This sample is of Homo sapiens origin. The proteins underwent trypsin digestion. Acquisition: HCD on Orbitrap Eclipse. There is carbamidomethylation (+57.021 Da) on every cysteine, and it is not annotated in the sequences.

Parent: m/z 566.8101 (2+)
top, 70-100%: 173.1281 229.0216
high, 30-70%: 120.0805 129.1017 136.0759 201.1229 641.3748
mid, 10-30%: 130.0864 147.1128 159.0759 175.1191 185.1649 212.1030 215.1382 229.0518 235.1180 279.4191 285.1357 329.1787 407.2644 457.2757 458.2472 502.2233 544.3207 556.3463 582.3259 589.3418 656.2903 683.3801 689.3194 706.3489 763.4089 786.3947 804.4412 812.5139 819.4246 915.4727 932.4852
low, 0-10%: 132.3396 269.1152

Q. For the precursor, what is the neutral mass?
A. 1131.606 Da = 2 × (m/z − 1.00728).

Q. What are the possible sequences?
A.
#1 TVQKVLCER (98%)

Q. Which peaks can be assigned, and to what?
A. 175.1191 -> y1 | 804.4412 -> y6 | 932.4852 -> y7 | 201.1229 -> b2 | 329.1787 -> b3 | 457.2757 -> b4 | 556.3463 -> b5 | 915.4727 -> y7-17 | 458.2472 -> y7-17^2 | 173.1281 -> a2

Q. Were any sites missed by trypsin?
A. 1 found, after K4.